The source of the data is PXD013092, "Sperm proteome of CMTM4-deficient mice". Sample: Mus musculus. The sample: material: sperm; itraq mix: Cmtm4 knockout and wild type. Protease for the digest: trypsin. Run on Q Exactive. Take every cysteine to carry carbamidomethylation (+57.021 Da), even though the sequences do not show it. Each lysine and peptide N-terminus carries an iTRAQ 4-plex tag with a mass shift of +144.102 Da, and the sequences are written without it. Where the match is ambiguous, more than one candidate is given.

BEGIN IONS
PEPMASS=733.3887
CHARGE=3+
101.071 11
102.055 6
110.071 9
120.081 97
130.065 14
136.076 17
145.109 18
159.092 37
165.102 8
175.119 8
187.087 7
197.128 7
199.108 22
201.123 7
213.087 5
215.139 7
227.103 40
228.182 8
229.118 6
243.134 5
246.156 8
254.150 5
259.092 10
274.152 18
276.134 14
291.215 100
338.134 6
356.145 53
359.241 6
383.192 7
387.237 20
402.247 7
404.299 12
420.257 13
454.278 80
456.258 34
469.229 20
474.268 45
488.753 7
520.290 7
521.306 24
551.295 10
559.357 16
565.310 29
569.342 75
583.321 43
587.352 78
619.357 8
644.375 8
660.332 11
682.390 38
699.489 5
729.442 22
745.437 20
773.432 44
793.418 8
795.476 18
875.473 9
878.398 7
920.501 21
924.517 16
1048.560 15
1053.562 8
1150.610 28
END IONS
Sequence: EISLWFQPEELVEYK (near certain)
Chemical formula: C99[13C]6H156N20[15N]2O29; Calculated monoisotopic mass: 2197.1551 Da; Mass error: -4.9 ppm; Intensity explained: 83%; Backbone bonds with an ion: 14 of 14; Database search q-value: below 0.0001; From protein: Nucleoside diphosphate kinase A (Nme1, P15532); Protein positions: 129-143; Protein's organism: Mus musculus
Fragment ions:
291.215,y1
454.278,y2
583.321,y3
682.390,y4
795.476,y5
924.517,y6
1053.562,y7
1150.610,y8
274.152,b1
387.237,b2
474.268,b3
587.352,b4
773.432,b5
920.501,b6
1048.560,b7
565.310,y3-H2O
456.258,b3-H2O
569.342,b4-H2O
246.156,a1
359.241,a2
559.357,a4
745.437,a5
199.108,int PE-CO
201.123,int IS
215.139,int EL-CO
227.103,int PE
229.118,int VE
243.134,int EL
259.092,int EE
276.134,int FQ
338.134,int PEE-H2O
356.145,int PEE
469.229,int PEEL
101.071,imm. Q
102.055,imm. E
120.081,imm. F
136.076,imm. Y
159.092,imm. W
145.109,intact tag